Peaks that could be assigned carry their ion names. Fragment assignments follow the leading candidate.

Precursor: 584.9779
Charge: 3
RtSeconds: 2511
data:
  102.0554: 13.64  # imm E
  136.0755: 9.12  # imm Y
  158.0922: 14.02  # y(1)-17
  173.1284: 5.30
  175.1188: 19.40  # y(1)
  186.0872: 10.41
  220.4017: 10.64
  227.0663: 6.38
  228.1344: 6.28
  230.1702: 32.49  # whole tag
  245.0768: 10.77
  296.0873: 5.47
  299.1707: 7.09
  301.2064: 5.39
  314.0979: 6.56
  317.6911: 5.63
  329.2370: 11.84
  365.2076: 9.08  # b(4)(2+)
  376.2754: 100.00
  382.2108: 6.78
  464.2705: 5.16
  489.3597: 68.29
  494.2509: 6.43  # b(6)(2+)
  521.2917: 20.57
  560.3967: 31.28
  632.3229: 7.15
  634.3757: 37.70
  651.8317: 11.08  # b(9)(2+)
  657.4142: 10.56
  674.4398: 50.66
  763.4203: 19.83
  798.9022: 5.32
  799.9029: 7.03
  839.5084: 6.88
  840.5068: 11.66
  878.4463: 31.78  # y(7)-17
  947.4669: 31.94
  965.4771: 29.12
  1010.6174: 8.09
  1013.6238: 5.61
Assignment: [+229.1629]-LDRDEELMAYLR, strong, 90%
Mods: a TMT 6/10/11-plex tag on the N-terminus | Monoisotopic mass: 1751.9079 Da | Precursor error: +2.3 ppm | Explained intensity: 21% | Cleavages seen: 4 of 11 | Measured neutral mass: 1751.912 Da
Probably co-isolated: [+229.1629]-AYGLEDSINAIK[+229.1629], 3+, precursor 584.67. Ions: 376.2754: y(1) | 464.2705: b(2) | 489.3597: y(2) | 521.2917: b(3) | 560.3967: y(3) | 634.3757: b(4) | 674.4398: y(4) | 763.4203: b(5) | 965.4771: b(7)

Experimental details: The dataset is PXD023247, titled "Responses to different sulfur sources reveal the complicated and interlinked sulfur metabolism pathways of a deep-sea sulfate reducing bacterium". The sample comes from Oceanidesulfovibrio marinus. Experimental condition: run type: fraction series; strain: CS1; material: cells. The digestion used trypsin. Setup: Q Exactive Plus, HCD.